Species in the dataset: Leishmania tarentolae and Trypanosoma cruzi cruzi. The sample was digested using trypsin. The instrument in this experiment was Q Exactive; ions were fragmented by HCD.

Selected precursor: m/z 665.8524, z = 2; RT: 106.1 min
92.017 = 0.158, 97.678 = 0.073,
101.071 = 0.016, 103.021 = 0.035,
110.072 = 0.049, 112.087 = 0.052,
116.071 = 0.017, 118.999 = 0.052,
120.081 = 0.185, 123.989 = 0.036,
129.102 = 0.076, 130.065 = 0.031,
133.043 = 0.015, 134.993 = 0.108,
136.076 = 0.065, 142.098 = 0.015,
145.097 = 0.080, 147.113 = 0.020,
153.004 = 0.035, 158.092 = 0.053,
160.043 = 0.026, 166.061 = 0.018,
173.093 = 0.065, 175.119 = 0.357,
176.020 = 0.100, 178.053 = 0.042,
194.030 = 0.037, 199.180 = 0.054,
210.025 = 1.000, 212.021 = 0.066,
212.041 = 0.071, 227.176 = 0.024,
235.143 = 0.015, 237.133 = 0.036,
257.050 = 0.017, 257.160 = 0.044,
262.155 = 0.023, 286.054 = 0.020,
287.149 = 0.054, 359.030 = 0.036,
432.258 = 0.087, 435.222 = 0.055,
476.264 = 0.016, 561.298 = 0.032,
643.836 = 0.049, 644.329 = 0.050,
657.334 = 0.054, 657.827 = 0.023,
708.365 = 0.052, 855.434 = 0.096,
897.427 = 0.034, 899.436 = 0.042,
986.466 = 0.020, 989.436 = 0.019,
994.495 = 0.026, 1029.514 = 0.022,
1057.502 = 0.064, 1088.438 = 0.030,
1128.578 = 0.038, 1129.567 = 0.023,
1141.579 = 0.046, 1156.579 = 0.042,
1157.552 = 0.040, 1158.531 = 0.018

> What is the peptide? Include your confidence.
TAFRFFESAVR [very strong]

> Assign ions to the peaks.
175.119,y1
120.081,immonium F
855.434,y7
432.258,y4
145.097,a2
173.093,b2
1057.502,b9
657.334,parent-NH3 2+
158.092,y1-NH3
708.365,y6
112.087,immonium R-NH3
1141.579,y9-NH3
257.160,y2-NH3
899.436,b7
1156.579,b10
1128.578,a10
561.298,y5
994.495,y8-NH3
1029.514,a9
986.466,b8
476.264,b4

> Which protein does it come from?
Uncharacterized protein (LtaPh_0302100, A0A640K950, Leishmania tarentolae), residues 340 to 350.

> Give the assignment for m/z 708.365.
The signal at m/z 708.365 corresponds to y6, namely the last 6 residues (FESAVR), charge 1+.

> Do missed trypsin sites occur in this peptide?
Yes: after R4 (1 in all).